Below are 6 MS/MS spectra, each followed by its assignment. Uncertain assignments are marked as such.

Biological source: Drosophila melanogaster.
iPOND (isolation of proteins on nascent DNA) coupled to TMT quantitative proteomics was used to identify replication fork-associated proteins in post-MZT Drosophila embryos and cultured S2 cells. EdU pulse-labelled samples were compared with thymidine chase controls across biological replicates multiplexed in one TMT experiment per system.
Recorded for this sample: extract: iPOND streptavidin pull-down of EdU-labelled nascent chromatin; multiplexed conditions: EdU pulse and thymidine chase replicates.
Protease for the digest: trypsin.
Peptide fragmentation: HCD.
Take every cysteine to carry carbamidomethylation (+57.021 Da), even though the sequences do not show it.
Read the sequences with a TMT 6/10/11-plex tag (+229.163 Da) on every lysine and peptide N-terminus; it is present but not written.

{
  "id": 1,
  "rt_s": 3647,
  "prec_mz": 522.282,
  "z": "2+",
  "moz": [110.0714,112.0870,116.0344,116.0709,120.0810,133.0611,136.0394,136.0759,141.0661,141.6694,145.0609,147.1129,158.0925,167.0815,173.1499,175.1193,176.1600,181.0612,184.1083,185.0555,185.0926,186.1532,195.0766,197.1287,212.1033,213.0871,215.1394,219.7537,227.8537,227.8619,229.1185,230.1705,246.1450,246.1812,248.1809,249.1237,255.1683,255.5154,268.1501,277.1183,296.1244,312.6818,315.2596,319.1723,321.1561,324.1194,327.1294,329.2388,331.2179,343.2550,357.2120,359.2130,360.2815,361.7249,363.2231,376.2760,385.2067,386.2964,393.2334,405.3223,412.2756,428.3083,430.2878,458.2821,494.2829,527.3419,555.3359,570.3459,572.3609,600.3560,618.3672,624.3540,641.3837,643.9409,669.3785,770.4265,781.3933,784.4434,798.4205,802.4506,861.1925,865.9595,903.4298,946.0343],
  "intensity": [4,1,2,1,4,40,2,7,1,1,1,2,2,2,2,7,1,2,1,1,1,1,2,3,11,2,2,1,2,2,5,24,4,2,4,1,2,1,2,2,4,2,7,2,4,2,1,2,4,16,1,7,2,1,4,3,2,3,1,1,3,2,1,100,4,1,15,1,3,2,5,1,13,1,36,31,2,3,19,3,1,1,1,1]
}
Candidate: LDPNEIN
Estimated probability: 65%
Peaks accounted for: y1-NH3 (116.0344), y1 (133.0611), int(PN-CO) (184.1083), int(DP-CO) (185.0926), int(PN) (212.1033), int(DP) (213.0871), y2-NH3 (229.1185), cleaved tag (230.1705), y2 (246.1450), a1 (315.2596), int(DPN) (327.1294), b1 (343.2550), a2 (430.2878), b2 (458.2821), a3 (527.3419), b3 (555.3359), a4 (641.3837), b4 (669.3785), a5 (770.4265), b5-NH3 (781.3933), b5 (798.4205)

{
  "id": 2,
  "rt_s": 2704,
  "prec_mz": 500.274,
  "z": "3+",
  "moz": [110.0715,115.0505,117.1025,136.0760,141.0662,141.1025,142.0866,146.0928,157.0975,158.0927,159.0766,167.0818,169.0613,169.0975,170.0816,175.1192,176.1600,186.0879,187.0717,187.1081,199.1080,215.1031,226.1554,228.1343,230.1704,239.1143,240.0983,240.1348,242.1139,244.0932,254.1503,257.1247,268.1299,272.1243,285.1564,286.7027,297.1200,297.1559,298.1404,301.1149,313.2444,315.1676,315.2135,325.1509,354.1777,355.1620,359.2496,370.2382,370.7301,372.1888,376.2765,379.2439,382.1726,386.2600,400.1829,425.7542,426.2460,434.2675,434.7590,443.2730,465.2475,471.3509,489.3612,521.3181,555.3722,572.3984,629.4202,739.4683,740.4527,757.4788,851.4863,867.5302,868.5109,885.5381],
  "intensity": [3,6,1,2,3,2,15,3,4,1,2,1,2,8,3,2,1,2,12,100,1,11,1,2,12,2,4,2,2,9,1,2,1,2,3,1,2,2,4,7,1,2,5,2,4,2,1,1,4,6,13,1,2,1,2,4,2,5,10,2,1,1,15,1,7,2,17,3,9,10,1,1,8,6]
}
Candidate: unknown

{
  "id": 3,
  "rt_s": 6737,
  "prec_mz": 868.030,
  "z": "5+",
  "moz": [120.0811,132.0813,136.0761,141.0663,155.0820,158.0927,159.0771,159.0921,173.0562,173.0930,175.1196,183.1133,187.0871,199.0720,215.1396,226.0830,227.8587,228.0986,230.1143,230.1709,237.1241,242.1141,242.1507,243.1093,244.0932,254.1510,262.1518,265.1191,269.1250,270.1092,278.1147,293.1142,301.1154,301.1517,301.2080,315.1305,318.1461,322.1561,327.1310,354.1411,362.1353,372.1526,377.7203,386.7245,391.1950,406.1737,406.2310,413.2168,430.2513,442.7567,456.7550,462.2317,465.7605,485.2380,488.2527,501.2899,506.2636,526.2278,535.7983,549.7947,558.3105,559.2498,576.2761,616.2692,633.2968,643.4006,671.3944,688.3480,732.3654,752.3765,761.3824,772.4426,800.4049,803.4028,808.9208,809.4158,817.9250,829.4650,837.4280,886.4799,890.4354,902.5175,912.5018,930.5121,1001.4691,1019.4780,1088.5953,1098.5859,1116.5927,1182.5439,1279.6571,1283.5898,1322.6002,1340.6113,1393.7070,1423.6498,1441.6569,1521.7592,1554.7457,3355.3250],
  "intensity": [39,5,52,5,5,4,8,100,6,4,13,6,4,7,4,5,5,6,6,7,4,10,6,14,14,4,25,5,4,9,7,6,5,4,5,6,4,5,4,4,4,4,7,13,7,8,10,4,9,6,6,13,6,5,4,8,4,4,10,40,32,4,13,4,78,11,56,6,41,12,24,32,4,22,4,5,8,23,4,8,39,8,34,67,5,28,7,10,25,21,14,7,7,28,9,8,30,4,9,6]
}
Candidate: no peptide assigned

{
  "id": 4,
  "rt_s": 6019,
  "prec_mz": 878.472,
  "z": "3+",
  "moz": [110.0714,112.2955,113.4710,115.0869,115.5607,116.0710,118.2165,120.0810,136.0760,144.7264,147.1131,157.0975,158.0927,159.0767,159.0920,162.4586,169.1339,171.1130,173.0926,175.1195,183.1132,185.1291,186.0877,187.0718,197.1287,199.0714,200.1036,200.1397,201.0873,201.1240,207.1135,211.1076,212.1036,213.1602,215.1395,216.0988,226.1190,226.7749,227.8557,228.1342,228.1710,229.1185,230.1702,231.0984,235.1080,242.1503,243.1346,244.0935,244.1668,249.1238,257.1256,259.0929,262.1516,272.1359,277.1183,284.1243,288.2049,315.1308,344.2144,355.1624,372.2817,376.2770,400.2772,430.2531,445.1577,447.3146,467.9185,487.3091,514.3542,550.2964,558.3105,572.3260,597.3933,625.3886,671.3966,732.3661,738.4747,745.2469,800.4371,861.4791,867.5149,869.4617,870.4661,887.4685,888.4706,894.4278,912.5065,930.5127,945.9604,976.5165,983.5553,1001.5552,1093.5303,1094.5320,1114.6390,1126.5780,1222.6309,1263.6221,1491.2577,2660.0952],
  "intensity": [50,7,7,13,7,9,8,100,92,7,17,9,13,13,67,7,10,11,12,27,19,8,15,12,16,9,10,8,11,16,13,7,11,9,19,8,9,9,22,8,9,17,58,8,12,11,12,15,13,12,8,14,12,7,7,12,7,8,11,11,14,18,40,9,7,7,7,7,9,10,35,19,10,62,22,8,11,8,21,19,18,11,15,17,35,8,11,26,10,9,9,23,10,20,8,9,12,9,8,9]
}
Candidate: none found

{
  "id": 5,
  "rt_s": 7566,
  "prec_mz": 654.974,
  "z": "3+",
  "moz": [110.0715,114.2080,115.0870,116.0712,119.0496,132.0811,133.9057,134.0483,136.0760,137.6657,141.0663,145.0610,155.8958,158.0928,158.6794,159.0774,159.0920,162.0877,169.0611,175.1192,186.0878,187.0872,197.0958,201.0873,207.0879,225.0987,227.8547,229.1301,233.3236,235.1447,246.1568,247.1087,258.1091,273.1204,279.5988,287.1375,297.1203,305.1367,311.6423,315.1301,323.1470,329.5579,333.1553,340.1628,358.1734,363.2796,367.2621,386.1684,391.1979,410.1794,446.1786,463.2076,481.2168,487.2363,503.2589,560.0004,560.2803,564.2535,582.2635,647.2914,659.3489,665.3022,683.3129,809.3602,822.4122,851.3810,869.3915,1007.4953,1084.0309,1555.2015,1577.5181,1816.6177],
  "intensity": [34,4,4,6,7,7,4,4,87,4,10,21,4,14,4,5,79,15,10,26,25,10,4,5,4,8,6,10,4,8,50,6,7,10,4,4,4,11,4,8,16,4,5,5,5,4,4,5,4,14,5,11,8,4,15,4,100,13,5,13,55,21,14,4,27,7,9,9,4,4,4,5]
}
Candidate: unidentified

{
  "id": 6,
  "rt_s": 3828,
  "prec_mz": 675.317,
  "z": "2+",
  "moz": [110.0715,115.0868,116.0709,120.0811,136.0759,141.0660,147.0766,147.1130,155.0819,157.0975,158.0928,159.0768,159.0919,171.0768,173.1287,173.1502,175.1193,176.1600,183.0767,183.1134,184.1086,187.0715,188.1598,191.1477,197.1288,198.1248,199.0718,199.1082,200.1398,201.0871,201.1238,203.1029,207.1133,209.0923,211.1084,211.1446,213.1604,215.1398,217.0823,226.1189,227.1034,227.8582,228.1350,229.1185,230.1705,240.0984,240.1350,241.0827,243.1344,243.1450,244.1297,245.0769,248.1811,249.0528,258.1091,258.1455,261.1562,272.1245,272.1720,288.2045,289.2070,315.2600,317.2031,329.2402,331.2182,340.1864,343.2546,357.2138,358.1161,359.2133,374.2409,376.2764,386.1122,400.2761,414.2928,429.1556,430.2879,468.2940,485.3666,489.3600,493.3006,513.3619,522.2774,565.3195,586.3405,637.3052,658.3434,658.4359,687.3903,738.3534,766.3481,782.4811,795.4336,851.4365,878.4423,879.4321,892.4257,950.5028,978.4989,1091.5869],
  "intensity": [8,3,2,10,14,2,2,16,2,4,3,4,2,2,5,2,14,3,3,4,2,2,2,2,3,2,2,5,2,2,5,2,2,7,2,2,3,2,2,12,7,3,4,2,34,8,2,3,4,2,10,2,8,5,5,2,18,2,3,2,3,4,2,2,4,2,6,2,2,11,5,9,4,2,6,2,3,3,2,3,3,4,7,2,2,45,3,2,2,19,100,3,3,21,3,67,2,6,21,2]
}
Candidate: no confident match